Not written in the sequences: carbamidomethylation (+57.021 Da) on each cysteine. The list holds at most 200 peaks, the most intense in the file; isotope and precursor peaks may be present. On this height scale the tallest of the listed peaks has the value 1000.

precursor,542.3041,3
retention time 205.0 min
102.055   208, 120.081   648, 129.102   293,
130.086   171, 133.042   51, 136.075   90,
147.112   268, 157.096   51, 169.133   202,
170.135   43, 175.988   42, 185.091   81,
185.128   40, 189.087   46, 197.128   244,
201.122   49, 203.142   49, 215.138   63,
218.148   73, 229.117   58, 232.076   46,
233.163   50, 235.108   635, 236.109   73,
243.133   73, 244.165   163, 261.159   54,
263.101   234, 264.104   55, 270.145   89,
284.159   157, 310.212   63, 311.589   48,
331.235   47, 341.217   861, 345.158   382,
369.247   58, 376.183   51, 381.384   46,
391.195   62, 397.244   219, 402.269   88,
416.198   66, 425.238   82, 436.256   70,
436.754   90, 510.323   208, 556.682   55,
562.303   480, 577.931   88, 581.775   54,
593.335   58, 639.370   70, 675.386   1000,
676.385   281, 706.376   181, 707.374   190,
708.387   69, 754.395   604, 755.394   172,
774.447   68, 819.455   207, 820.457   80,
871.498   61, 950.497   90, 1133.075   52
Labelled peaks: y1 +K 147.112, y2 +A 218.148, y3 +L 331.235, y4 +A 402.269, y5 +C 562.303, y6 +L 675.386, y7 +V 774.447, y8 +P 871.498, y8^2 436.256, b2 +SP 185.091, b3 +V 284.159, b4 +L 397.244, b5 +L 510.323, b6 +E 639.370, b7 +D 754.395, y1-H2O 129.102, y1-NH3 130.086, y2-NH3 201.122, a2 157.096, a4 369.247, internal PVL 310.212, internal LCA 345.158, internal CALA 416.198, internal DPVL 425.238, immonium E 102.055, immonium C(cam) 133.042, y6 isotope 676.385, b7 isotope 755.394
Match: SPVLLEDPVLCALAK [confident, 99%]
Modified residues: only the fixed ones | Formula: C73H125N17O22S | Monoisotopic mass: 1623.8906 Da | Explained intensity: 51% | Backbone bonds with an ion: 13 of 14

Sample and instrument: Sample species: Homo sapiens. Experimental condition: material: colorectal tissue, microdissected cells (FFPE); clinical group: normal mucosa. Fragmentation technique: HCD.